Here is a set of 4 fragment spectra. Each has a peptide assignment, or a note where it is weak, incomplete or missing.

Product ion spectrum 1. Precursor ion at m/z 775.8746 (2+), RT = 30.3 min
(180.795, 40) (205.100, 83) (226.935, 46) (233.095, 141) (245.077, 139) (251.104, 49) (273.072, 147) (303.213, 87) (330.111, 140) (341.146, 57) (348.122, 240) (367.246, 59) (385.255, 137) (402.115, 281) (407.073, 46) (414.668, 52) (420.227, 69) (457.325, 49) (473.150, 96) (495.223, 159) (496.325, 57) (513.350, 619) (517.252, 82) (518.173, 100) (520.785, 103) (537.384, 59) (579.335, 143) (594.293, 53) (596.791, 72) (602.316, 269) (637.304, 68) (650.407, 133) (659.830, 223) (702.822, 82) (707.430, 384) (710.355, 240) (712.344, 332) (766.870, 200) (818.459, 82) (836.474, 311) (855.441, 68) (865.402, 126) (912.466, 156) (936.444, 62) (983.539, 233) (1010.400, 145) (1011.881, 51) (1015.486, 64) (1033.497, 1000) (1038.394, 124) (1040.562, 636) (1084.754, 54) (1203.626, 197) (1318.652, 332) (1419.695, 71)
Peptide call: MTDYGFEGHPLRK (99%)
PTMs: none
Bond coverage: 11 of 12
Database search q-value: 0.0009
Protein: NADH-ubiquinone oxidoreductase 30.4 kDa subunit-like protein (CTHT_0043400, G0S8U1)
Interpreted peaks: a2 205.100 | b2 233.095 | y2 303.213 | b3-H2O 330.111 | b3 348.122 | internal-PLR 367.246 | y4-NH3 496.325 | y4 513.350 | y9(2+) 520.785 | y10(2+) 602.316 | y5 650.407 | y11(2+) 659.830 | b12(2+) 702.822 | y6 707.430 | y12(2+) 710.355 | parent-H2O(2+) 766.870 | y7-H2O 818.459 | y7 836.474 | y8 983.539 | a9 1010.400 | b9 1038.394 | y9 1040.562 | y10 1203.626 | y11 1318.652 | y12 1419.695

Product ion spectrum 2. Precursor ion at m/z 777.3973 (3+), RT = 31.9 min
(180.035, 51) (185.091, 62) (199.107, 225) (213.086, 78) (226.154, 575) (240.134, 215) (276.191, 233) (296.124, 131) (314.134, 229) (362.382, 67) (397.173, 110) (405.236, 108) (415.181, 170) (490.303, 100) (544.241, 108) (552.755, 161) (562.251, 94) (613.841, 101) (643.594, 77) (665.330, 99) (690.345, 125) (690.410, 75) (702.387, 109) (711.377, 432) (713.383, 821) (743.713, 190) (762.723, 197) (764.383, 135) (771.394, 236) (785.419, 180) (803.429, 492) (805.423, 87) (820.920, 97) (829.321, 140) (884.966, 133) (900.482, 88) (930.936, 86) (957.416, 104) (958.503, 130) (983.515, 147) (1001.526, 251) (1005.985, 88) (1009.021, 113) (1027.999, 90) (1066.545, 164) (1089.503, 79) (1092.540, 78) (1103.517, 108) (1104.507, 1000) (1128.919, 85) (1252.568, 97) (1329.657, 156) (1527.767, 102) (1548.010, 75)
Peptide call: unknown

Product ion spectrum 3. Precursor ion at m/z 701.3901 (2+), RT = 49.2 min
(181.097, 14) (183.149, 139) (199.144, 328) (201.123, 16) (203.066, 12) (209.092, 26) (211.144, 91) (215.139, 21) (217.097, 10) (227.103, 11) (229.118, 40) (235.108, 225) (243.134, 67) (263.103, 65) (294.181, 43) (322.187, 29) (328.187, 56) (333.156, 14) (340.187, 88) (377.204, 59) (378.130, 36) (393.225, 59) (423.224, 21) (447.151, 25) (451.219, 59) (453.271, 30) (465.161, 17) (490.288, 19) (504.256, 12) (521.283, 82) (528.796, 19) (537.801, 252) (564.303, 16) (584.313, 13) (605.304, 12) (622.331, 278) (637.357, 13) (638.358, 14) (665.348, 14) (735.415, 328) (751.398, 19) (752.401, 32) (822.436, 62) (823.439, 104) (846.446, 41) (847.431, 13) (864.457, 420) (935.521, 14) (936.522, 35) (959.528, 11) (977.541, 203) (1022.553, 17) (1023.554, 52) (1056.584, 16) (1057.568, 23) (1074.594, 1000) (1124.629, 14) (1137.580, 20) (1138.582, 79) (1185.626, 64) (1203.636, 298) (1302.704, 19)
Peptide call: VVEPLELTQAFR (99%)
PTMs: none
Bond coverage: 10 of 11
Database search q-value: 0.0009
Protein: NADH-ubiquinone oxidoreductase 30.4 kDa subunit-like protein (CTHT_0043400, G0S8U1)
Interpreted peaks: internal-PL-CO 183.149 | b2 199.144 | internal-VE-CO 201.123 | internal-EP-H2O 209.092 | internal-PL 211.144 | internal-LT 215.139 | internal-EP 227.103 | internal-VE 229.118 | internal-LE 243.134 | y2 322.187 | b3 328.187 | internal-EPL 340.187 | y3 393.225 | internal-PLEL 453.271 | y4-NH3 504.256 | y4 521.283 | y9-H2O(2+) 528.796 | y9(2+) 537.801 | y5-NH3 605.304 | y5 622.331 | y6 735.415 | y7-H2O 846.446 | y7-NH3 847.431 | y7 864.457 | y8-H2O 959.528 | y8 977.541 | y9-H2O 1056.584 | y9-NH3 1057.568 | y9 1074.594 | y10-H2O 1185.626 | y10 1203.636 | y11 1302.704

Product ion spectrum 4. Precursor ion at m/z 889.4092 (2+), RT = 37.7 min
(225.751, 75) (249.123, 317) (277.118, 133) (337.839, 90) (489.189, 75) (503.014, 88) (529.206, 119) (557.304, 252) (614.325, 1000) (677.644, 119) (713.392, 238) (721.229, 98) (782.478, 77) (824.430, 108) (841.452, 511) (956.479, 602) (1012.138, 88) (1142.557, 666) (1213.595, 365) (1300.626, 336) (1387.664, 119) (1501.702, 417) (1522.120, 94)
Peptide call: FEGGSSAWDQVGPGIDR (99%)
PTMs: none
Bond coverage: 10 of 16
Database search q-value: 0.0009
Protein: NADH-ubiquinone oxidoreductase 30.4 kDa subunit-like protein (CTHT_0043400, G0S8U1)
Interpreted peaks: a2 249.123 | b2 277.118 | y5 557.304 | y6 614.325 | y7 713.392 | y8-NH3 824.430 | y8 841.452 | y9 956.479 | y10 1142.557 | y11 1213.595 | y12 1300.626 | y13 1387.664 | y15 1501.702

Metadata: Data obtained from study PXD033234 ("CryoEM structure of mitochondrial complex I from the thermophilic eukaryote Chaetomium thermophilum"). The analysed material came from Thermochaetoides thermophila. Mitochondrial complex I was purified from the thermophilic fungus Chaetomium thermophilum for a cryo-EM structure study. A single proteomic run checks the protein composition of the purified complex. Recorded for this sample: material: purified mitochondrial complex I. Protease for the digest: trypsin. Note that the data were acquired on Orbitrap Fusion Lumos with HCD fragmentation.